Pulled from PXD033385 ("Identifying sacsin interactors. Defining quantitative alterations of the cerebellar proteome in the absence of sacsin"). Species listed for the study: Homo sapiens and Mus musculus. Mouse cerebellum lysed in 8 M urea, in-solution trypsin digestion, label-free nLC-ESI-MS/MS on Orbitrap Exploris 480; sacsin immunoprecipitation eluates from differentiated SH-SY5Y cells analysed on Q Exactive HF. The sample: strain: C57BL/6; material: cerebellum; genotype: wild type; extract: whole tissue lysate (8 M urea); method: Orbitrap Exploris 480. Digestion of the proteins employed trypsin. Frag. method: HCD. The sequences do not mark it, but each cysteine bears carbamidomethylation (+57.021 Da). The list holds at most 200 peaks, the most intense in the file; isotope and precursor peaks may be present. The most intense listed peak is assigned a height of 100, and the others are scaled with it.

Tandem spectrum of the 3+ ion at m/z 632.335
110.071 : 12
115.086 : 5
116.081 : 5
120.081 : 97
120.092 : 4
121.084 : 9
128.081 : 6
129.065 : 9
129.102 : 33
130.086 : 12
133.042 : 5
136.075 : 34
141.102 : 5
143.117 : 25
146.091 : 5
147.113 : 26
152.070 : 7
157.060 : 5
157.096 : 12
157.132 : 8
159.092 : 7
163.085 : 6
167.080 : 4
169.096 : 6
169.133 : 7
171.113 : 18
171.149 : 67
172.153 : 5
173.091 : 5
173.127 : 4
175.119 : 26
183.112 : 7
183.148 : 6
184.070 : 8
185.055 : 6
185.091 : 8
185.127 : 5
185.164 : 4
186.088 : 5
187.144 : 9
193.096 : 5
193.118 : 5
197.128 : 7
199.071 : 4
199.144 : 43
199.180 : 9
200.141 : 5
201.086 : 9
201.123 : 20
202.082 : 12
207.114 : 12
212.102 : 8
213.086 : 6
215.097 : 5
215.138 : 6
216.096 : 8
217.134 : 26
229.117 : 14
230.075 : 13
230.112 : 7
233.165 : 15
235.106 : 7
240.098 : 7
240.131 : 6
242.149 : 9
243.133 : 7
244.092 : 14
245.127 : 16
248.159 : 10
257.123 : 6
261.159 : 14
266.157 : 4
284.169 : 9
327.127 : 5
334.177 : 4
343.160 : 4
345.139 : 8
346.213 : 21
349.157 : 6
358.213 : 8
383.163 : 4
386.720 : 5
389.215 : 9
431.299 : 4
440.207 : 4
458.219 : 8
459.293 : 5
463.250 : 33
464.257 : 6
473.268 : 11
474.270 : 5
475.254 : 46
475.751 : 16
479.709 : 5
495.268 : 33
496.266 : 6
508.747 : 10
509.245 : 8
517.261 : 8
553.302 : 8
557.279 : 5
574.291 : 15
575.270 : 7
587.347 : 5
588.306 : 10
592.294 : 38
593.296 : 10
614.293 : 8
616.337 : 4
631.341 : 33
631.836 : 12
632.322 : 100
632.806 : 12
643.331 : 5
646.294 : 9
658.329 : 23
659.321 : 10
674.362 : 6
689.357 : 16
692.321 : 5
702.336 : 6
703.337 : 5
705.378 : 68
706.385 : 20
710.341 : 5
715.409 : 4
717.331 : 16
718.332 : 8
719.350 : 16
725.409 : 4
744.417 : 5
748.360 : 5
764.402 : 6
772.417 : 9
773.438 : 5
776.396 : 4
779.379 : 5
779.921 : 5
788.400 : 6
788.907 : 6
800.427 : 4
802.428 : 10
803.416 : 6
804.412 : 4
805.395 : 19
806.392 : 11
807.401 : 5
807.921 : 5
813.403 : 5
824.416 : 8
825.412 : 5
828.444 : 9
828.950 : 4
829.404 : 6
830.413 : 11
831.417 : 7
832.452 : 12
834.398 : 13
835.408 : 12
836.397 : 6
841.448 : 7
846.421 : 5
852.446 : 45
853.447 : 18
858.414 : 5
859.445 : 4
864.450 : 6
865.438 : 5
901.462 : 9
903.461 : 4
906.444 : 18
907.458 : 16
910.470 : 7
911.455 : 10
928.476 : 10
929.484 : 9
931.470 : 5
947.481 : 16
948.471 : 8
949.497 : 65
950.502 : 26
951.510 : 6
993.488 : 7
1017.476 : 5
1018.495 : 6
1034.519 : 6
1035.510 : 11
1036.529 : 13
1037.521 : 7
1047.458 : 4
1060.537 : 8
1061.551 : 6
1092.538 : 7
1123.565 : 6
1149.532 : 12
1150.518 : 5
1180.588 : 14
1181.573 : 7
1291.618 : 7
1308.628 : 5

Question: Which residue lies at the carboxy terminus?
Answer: Lysine, K.

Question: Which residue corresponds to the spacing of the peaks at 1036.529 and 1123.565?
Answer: They sit 87.036 apart, and that matches serine (S) (residue mass 87.032).

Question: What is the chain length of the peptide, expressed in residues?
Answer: Its length is 17 residues.

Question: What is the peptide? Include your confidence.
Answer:
1. VVFLQQGSSPFLESQTK 99%

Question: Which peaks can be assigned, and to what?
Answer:
imm. F 120.081
imm. F iso1 121.084
y1-H2O+ 129.102
y1-NH3+ 130.086
y1+ 147.113
int(SP-CO) 157.096
int(SP-H2O) 167.080
a2+ 171.149
a2+ iso1 172.153
int(SP) 185.091
int(QG) 186.088
b2+ 199.144
int(QT-H2O) 212.102
int(LE-CO) 215.138
int(SQ) 216.096
int(PF-CO) 217.134
int(QT) 230.112
int(FL-CO) 233.165
int(LQ) 242.149
int(LE) 243.133
int(PF) 245.127
y2+ 248.159
int(QQ) 257.123
int(FL) 261.159
int(ESQ) 345.139
b3+ 346.213
int(PFL) 358.213
int(FLQ) 389.215
a4+ 431.299
b4+ 459.293
y4+ 463.250
y4+ iso1 464.257
y8++ 475.254
y8++ iso1 475.751
y5-NH3+ 575.270
y5+ 592.294
y5+ iso1 593.296
y6+ 705.378
y6+ iso1 706.385
y13-NH3++ 710.341
b6+ 715.409
b8-H2O+ 841.448
y7+ 852.446
y7+ iso1 853.447
y8+ 949.497
y8+ iso1 950.502
y8+ iso2 951.510
y9+ 1036.529
y10+ 1123.565
y11+ 1180.588
y12-NH3+ 1291.618

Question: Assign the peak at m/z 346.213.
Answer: Peak at m/z 346.213, assigned b3+: the first 3 residues (VVF), charge 1+.

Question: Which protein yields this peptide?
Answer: Erythrocyte membrane protein band 4.1 like 3 (Epb41l3, A0A286YCT6, Mus musculus), residues 51 to 67.